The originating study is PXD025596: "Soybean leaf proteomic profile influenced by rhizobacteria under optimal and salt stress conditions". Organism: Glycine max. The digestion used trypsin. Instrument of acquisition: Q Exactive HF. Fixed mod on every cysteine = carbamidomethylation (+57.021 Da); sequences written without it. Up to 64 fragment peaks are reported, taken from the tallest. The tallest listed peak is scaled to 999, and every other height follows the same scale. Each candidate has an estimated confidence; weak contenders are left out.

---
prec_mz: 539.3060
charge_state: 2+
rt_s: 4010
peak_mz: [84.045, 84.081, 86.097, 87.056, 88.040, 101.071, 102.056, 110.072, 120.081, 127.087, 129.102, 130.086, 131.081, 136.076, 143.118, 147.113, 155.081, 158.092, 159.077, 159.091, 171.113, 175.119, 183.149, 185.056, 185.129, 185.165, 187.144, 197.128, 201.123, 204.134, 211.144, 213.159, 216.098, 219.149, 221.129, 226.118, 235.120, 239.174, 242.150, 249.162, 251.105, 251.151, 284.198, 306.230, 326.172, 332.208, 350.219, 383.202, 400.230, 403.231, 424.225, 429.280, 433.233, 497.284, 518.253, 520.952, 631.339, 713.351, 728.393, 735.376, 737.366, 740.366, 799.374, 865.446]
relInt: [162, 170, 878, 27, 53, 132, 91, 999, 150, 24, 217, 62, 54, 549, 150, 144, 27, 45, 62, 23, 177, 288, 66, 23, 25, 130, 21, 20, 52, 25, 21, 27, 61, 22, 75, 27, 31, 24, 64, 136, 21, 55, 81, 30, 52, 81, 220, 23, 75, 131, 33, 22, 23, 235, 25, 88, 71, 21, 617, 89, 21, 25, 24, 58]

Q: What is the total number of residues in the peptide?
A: A total of 9 residues.

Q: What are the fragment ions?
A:
* 86.097 = imm. L/I
* 88.040 = imm. D
* 110.072 = imm. H
* 158.092 = y1-NH3
* 175.119 = y1
* 183.149 = internal-PI-CO
* 185.165 = a2
* 211.144 = internal-PI
* 213.159 = b2
* 235.120 = internal-HP
* 251.151 = internal-LH
* 326.172 = internal-PID
* 332.208 = b3-H2O
* 350.219 = b3
* 403.231 = y3
* 424.225 = y7-H2O^2
* 433.233 = y7^2
* 518.253 = y4
* 631.339 = y5
* 728.393 = y6
* 865.446 = y7

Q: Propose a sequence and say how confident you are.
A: VLHPIDLDR - secure, 99%
Another precursor seems to contribute: VALVYGQM[+15.9949]NEPPGAR, 3+, precursor 539.94. Ions: b2 171.113, b3 284.198, y4 400.230, y5 497.284, y7 740.366